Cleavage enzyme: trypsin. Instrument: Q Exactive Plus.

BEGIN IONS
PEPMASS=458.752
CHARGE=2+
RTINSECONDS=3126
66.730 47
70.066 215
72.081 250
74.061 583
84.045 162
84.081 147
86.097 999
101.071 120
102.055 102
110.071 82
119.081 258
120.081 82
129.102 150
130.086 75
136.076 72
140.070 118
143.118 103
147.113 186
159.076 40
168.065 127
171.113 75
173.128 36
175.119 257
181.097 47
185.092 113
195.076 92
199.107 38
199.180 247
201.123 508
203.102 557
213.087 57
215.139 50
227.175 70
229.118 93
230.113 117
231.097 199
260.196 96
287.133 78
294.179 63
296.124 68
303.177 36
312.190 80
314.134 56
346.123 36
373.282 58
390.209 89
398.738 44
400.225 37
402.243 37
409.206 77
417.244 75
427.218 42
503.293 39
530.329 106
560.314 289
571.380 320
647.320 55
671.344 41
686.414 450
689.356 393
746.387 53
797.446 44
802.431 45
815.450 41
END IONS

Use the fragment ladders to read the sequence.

The precursor has m/z 458.752 and charge 2+, which gives a neutral mass of 915.489 Da.

y ladder from the C-terminus, baseline water + proton = 19.018:
y1 147.113: +128.095 = K
y2 260.196: +113.083 = L/I
y3 373.282: +113.086 = L/I
y5 571.380: +198.098 = possibly P + T (order not shown)
y7 815.450: +244.070 = possibly D + E, or M(+15.99) + P (order not shown)
The last y ion falls 101.05 short of MH+, which corresponds to T

b series, N-terminal end first, starting from the mass of a proton (1.007):
b2 231.097: +230.090 = possibly E + T, or M + V (order not shown)
b3 346.123: +115.026 = D

Given the precursor mass, the b ion at 231.097 and the y ion at 815.450 break bonds that are 129.04 apart: E

Putting the steps together: TED(198.098 Da)LLK. This is not a full sequence. Leu and Ile weigh the same, so both are written L.

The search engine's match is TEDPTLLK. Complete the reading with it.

198.098 = PT (calculated 198.100)
The peptide's calculated mass is 915.491 Da.

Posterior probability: 99%
Identified fragments: 147.113 is y1, 260.196 is y2, 373.282 is y3, 571.380 is y5, 815.450 is y7, 231.097 is b2, 346.123 is b3, 129.102 is y1-H2O, 130.086 is y1-NH3, 797.446 is y7-H2O, 213.087 is b2-H2O, 74.061 is a1, 203.102 is a2, 171.113 is int. PT-CO, 181.097 is int. PT-H2O, 199.107 is int. PT, 199.180 is int. LL-CO, 215.139 is int. TL, 227.175 is int. LL, 294.179 is int. PTL-H2O, 296.124 is int. DPT-H2O, 312.190 is int. PTL, 314.134 is int. DPT, 427.218 is int. DPTL, 70.066 is immonium P, 84.045 is immonium E-H2O, 84.081 is immonium K-NH3, 86.097 is immonium L/I, 102.055 is immonium E